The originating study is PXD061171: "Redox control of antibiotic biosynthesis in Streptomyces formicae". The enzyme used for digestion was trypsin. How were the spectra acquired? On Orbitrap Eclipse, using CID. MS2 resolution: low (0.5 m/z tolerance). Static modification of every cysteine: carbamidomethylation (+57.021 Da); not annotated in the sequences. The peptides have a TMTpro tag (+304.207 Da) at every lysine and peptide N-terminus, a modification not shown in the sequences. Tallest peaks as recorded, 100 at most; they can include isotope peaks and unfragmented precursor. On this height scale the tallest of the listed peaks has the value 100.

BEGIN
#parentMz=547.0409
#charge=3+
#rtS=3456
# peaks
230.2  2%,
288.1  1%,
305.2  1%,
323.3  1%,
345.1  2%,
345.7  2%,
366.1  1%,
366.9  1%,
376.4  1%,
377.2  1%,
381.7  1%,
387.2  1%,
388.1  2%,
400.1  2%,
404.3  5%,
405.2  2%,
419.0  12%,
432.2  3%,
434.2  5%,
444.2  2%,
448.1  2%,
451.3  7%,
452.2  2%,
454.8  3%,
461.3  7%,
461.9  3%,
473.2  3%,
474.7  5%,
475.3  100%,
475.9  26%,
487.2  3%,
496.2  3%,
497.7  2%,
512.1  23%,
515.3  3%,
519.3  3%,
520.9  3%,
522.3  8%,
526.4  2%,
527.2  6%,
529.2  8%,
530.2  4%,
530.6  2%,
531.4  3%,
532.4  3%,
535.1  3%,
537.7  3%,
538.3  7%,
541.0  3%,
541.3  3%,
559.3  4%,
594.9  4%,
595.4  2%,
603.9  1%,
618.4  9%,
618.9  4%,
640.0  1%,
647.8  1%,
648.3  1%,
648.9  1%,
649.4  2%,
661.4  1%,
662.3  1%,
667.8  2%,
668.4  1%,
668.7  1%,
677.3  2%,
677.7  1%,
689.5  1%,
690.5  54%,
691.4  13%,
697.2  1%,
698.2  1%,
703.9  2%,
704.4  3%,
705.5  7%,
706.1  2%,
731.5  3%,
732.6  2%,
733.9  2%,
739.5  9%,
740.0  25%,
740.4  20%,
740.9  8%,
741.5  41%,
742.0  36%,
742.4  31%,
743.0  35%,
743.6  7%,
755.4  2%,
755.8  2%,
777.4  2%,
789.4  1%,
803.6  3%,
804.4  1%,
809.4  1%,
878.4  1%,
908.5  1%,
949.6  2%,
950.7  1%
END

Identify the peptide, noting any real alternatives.
  VKIPAAK	near certain

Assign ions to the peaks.
345.7: y4++, 404.3: b1+, 405.2: b1+ iso1, 419.0: b2++, 451.3: y1+, 452.2: y1+ iso1, 475.3: b3++, 522.3: y2+, 594.9: b6++, 618.4: y6++, 690.5: y4+, 691.4: y4+ iso1, 803.6: y5+, 804.4: y5+ iso1, 949.6: b3+, 950.7: b3+ iso1